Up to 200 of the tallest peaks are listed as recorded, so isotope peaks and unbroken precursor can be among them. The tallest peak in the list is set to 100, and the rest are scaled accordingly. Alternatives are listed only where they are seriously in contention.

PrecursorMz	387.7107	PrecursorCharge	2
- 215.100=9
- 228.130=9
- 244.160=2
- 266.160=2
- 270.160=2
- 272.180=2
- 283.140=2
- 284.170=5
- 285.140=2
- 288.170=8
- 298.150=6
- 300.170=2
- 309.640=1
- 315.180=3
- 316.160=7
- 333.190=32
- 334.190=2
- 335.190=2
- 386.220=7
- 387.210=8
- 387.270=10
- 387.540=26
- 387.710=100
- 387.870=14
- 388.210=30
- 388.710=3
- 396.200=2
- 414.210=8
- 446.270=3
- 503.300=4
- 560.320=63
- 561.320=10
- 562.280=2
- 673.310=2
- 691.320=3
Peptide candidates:
1. DVGGLWK (confidence 0.98)
Modified residues: none; Mass error: -0.4 ppm; Intensity explained: 70%; Cleavages seen: 4 of 6; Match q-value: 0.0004; Stretches of unproven order: D1-V2, W6-K7
Ion assignments: 387.710: precursor++, 560.320: y5, 333.190: y2, 388.210: precursor++ iso1, 561.320: y5 iso1, 215.100: b2, 414.210: int. GGLW, 316.160: y2-NH3, 503.300: y4, 315.180: y2-H2O, 446.270: y3, 388.710: precursor++ iso2, 334.190: y2 iso1, 300.170: int. LW

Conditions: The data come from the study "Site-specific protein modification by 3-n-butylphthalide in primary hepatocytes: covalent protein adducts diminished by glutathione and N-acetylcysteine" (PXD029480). The sample derives from Rattus norvegicus. Protease for the digest: trypsin. The measurements were made on Q Exactive HF-X.